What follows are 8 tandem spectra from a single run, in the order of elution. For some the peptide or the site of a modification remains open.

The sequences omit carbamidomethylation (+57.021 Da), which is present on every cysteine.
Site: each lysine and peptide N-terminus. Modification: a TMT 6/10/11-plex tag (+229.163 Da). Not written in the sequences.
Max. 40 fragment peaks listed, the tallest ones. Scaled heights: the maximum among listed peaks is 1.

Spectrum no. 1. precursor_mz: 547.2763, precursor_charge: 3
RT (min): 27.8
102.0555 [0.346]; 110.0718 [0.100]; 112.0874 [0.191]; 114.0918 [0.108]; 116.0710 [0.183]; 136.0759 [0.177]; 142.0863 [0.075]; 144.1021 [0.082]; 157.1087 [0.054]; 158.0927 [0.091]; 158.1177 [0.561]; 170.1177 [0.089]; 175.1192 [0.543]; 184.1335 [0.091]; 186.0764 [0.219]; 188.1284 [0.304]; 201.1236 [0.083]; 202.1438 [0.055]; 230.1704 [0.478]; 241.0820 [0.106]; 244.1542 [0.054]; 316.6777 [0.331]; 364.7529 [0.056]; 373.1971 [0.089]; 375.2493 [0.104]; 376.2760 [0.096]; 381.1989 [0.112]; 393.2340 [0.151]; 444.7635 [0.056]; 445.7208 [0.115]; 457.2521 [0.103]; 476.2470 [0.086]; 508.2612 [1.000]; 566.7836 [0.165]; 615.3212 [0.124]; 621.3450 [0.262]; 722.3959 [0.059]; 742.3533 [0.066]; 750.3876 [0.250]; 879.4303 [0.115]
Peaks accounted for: 102.0555 [E immonium], 112.0874 [R-NH3 immonium], 136.0759 [Y immonium], 157.1087 [y1-H2O], 158.0927 [y1-NH3], 175.1192 [y1], 230.1704 [tag ion], 316.6777 [y5 2+], 381.1989 [y6 2+], 393.2340 [b1], 445.7208 [y7 2+], 457.2521 [y3-NH3], 508.2612 [b2], 566.7836 [y9 2+], 615.3212 [y5-NH3], 621.3450 [b3], 722.3959 [a4], 750.3876 [b4], 879.4303 [b5]
Hits:
1) YDIEEEGTE(me)RR (75%)
2) YDIEEEGTER(me)R (15%)
The site of the modification is ambiguous.
Source protein: Obscurin (Obscn, A2AAJ9)

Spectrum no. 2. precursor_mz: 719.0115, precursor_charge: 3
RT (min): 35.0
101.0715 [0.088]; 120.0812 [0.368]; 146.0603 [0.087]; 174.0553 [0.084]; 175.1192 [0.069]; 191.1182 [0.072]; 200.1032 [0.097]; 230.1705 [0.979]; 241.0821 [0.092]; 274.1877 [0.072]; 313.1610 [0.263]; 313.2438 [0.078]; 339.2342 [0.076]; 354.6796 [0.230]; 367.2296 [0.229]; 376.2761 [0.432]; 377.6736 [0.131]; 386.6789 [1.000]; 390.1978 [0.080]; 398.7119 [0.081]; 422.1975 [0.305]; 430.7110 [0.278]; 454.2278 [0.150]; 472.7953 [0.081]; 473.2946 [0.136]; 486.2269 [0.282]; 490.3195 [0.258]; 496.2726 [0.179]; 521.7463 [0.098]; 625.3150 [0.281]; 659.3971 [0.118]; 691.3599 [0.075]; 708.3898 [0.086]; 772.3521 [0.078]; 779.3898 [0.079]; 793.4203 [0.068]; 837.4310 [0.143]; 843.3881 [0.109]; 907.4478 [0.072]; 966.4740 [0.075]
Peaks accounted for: 101.0715 [Q immonium], 120.0812 [F immonium], 200.1032 [int AQ], 230.1705 [tag ion], 313.1610 [b3 2+], 339.2342 [a1], 367.2296 [b1], 376.2761 [y1], 377.6736 [b4-H2O 2+], 386.6789 [b4 2+], 422.1975 [b5 2+], 473.2946 [y2-NH3], 486.2269 [b6 2+], 490.3195 [y2], 496.2726 [b2], 521.7463 [b7 2+], 625.3150 [b3], 691.3599 [y3-NH3], 708.3898 [y3], 772.3521 [b4], 779.3898 [b5-CH4SO], 837.4310 [y4], 843.3881 [b5], 907.4478 [b6-CH4SO], 966.4740 [y5]
Hits:
1) HEEM(ox)AQAFEEW(diox)NK (90%)
Monoisotopic mass: 2154.0094 Da; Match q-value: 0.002; Source protein: 6-phosphogluconate dehydrogenase, decarboxylating (Pgd, Q9DCD0)

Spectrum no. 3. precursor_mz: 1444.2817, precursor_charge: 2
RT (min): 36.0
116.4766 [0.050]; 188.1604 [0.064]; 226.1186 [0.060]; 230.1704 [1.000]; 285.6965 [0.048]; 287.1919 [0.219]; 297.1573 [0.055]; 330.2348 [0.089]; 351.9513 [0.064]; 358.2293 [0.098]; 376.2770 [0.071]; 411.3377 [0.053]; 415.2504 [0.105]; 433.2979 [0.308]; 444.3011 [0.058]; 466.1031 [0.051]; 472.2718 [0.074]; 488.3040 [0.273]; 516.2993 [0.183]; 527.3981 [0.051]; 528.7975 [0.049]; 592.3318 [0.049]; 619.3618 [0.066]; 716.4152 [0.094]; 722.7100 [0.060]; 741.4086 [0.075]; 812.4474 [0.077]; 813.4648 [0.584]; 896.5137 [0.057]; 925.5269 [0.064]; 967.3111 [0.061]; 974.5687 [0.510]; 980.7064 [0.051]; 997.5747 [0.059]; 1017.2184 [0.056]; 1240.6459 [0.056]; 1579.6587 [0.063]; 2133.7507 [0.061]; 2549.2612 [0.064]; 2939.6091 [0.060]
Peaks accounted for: 226.1186 [int PQ], 230.1704 [tag ion], 287.1919 [b1], 297.1573 [int PQA], 330.2348 [a2], 358.2293 [b2], 376.2770 [y1], 415.2504 [b3], 433.2979 [y2], 488.3040 [a4], 516.2993 [b4], 619.3618 [y4], 716.4152 [y5], 741.4086 [b6], 812.4474 [b7], 813.4648 [y6], 925.5269 [b8], 1240.6459 [b11]
Hits:
1) GAGTPQALAEDSASTEKPPGEGK with an M+2 precursor (99%)
Monoisotopic mass: 2884.5387 Da; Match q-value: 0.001; Source protein: Heat shock protein beta-3 (Hspb3, Q9QZ57)

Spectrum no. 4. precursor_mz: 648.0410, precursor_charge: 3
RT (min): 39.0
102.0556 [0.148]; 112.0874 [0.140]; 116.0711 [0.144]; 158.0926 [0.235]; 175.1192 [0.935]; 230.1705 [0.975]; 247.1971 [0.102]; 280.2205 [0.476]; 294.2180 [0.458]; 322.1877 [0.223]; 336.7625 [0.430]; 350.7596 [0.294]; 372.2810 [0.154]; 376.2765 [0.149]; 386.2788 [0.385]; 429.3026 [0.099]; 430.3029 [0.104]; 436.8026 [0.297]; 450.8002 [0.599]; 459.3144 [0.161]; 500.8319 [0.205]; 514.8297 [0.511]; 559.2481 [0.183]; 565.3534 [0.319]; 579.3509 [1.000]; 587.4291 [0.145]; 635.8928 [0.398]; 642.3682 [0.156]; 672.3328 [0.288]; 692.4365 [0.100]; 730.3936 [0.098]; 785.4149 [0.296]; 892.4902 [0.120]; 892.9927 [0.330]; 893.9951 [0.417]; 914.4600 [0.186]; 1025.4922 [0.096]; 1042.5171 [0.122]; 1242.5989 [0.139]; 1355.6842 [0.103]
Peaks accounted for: 102.0556 [E immonium], 112.0874 [R-NH3 immonium], 158.0926 [y1-NH3], 175.1192 [y1], 230.1705 [tag ion], 294.2180 [b1 2+], 350.7596 [b2 2+], 386.2788 [b3 2+], 450.8002 [b4 2+], 514.8297 [b5 2+], 559.2481 [y5], 579.3509 [b6 2+], 587.4291 [b1], 635.8928 [b7 2+], 642.3682 [p-NH3 3+], 672.3328 [y6], 692.4365 [b8 2+], 785.4149 [y7], 914.4600 [y8], 1025.4922 [y9-NH3], 1042.5171 [y9], 1242.5989 [y11], 1355.6842 [y12]
Hits:
1) KIAEQELLD(-h2o)ASER (55%)
2) KIAEQELLDAS(-h2o)ER (20%)
3) KIAEQELLDASE(-h2o)R (10%)
The site of the modification is ambiguous.

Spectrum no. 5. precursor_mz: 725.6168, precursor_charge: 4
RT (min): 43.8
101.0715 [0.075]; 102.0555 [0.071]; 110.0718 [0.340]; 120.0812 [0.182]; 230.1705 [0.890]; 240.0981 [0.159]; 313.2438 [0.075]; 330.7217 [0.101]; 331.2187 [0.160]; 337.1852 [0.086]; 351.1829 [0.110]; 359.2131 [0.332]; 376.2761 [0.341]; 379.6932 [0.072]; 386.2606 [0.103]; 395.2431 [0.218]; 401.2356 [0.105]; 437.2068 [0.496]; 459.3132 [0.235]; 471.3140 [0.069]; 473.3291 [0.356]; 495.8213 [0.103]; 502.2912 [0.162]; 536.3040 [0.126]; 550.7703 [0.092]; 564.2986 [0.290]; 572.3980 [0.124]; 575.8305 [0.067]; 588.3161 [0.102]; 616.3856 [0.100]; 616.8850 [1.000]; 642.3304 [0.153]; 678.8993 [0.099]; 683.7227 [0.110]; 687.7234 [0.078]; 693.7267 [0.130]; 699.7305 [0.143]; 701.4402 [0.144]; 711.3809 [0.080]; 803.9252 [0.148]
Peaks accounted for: 102.0555 [E immonium], 110.0718 [H immonium], 120.0812 [F immonium], 230.1705 [tag ion], 330.7217 [y4 2+], 351.1829 [b4 2+], 376.2761 [y1], 379.6932 [b5 2+], 395.2431 [y5 2+], 401.2356 [b2], 437.2068 [b6 2+], 502.2912 [y7 2+], 536.3040 [a3], 550.7703 [b8 2+], 564.2986 [b3], 588.3161 [y9 2+], 711.3809 [y11 2+]
Hits:
1) NGYHGDLNETFFVGDVDEGARK with an M+1 precursor (98%)
Monoisotopic mass: 2897.4350 Da; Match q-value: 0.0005

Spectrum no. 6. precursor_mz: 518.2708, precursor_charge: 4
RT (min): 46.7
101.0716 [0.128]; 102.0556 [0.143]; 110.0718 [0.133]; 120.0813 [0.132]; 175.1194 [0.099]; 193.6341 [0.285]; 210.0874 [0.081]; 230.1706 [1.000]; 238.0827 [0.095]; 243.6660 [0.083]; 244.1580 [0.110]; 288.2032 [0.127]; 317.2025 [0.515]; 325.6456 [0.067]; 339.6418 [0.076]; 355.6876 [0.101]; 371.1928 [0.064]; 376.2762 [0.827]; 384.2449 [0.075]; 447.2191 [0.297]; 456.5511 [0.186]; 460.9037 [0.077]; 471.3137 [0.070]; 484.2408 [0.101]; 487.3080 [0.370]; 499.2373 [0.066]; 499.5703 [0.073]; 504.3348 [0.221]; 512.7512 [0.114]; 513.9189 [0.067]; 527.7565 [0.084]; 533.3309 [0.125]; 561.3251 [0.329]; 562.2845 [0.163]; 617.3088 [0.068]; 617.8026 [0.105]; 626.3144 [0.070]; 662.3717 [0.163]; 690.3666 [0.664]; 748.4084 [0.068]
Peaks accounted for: 101.0716 [Q immonium], 102.0556 [E immonium], 120.0813 [F immonium], 230.1706 [tag ion], 244.1580 [y2-NH3 2+], 317.2025 [b1], 376.2762 [y1], 484.2408 [y7 2+], 487.3080 [y2-NH3], 504.3348 [y2], 527.7565 [y8 2+], 533.3309 [a3], 561.3251 [b3], 662.3717 [a4], 690.3666 [b4]
Hits:
1) SPFEVQVSPEAGAQK + a calcium ion in place of two protons (+37.947 Da) (site open) (90%)
Source protein: Filamin-C (Flnc, Q8VHX6)

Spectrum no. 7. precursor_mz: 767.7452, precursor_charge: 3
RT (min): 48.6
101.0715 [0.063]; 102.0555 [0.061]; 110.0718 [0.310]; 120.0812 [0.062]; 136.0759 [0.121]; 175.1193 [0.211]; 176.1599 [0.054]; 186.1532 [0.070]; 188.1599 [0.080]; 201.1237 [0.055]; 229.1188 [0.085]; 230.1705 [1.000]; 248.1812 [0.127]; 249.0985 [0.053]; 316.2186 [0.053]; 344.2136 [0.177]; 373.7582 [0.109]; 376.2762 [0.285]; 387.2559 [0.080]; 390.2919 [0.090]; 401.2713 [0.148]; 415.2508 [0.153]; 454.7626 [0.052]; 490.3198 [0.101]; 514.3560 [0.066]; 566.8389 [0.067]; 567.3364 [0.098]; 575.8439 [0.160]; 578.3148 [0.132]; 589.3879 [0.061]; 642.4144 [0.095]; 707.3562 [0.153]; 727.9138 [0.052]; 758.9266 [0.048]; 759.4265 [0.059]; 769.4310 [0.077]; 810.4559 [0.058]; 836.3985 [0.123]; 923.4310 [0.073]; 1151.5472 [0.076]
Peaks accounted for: 101.0715 [Q immonium], 102.0555 [E immonium], 120.0812 [F immonium], 136.0759 [Y immonium], 175.1193 [y1], 230.1705 [tag ion], 316.2186 [a1], 344.2136 [b1], 373.7582 [y4 2+], 387.2559 [a2], 415.2508 [b2], 566.8389 [y7-H2O 2+], 575.8439 [y7 2+], 578.3148 [b3], 707.3562 [b4], 836.3985 [b5], 923.4310 [b6], 1151.5472 [b8]
Hits:
1) NAYEESLDQFETLKR (75%)
2) other (25%)

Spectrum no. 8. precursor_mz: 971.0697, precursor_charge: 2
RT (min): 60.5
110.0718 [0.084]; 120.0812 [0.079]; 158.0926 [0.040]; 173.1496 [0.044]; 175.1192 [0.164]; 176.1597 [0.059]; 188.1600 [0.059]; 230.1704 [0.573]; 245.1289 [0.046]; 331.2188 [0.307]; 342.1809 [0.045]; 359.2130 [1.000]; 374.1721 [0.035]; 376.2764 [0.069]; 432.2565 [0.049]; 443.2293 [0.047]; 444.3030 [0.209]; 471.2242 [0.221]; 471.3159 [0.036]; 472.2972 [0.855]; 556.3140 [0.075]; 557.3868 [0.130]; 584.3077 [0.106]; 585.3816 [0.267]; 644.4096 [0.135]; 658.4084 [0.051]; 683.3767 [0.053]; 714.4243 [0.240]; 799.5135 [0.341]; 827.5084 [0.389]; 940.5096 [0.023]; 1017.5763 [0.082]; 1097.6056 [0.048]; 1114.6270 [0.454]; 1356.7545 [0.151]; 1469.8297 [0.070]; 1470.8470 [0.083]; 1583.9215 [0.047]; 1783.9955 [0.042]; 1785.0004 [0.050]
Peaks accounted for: no ion series assigned
Hits: no confident match

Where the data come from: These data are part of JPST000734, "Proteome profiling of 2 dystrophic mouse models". Sample origin: Mus musculus. The sample: strain: C57BL/6 background; material: tibialis anterior muscle; health: mixed: healthy and Duchenne muscular dystrophy models; time: 16 weeks of age; multiplexed genotypes: wild type, mdx, mdx52 (3 mice each); fraction: IEF fraction 46. The protein sample was treated with trypsin for digestion. Instrument and fragmentation method: Q Exactive, HCD.